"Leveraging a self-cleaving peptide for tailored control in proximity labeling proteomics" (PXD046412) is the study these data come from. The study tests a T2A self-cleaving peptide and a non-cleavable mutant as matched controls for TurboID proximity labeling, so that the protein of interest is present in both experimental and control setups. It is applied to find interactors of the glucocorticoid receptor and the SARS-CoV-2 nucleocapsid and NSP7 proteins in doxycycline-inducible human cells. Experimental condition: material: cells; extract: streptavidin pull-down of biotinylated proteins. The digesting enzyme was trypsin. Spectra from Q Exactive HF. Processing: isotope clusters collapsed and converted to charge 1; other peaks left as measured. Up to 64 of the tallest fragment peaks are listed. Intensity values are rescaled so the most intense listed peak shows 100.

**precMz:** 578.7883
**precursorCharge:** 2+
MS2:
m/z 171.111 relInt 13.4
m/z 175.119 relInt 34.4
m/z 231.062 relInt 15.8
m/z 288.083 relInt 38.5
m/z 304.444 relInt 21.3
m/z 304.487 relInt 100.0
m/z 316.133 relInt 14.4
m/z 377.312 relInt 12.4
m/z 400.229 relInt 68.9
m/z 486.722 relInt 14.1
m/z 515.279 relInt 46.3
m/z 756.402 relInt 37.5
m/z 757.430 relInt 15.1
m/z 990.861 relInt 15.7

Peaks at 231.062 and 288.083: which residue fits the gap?
The separation is 57.021, consistent with glycine (G) at residue mass 57.021.

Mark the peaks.
171.111 -> internal GL, 175.119 -> y1, 231.062 -> b2, 288.083 -> b3, 400.229 -> y3, 756.402 -> y6

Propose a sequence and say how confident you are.
DDGLNNKPQR
Assignment confidence: high, 99%

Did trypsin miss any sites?
No.

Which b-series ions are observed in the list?
b2 and b3.